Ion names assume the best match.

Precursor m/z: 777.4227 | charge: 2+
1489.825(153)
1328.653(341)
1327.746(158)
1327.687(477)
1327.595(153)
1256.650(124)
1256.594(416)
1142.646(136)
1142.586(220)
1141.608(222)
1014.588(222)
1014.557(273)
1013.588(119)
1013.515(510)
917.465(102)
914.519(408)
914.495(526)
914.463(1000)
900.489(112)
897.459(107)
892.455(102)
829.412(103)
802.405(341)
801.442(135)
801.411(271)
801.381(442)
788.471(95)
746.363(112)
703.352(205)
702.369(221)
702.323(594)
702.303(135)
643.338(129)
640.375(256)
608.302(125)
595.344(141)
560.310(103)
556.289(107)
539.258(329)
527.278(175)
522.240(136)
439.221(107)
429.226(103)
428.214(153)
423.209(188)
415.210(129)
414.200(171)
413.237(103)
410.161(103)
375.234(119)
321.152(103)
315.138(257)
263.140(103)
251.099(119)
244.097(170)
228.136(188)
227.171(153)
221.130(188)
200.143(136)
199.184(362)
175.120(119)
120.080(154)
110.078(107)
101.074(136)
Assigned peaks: 175.12 y1, 199.18 a2, 227.17 b2, 321.15 y2-NH3, 413.24 b4, 414.20 internal ADQV, 428.21 internal LADQ, 522.24 y4-NH3, 539.26 y4, 640.38 b6, 702.32 y5, 801.38 y6, 897.46 y7-NH3, 914.46 y7, 1141.61 y9, 1256.65 y10, 1327.69 y11
Ranking:
* LLADQVIVYSNYR, probability 0.99
Elemental formula: C71H112N18O21; Monoisotopic mass: 1552.8249 Da; Mass error: +3.8 ppm; Share of listed intensity explained: 36%; Backbone bonds with an ion: 8 of 12; Order taken from the database: Q5-V6, S10-Y12

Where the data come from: Digestion: trypsin.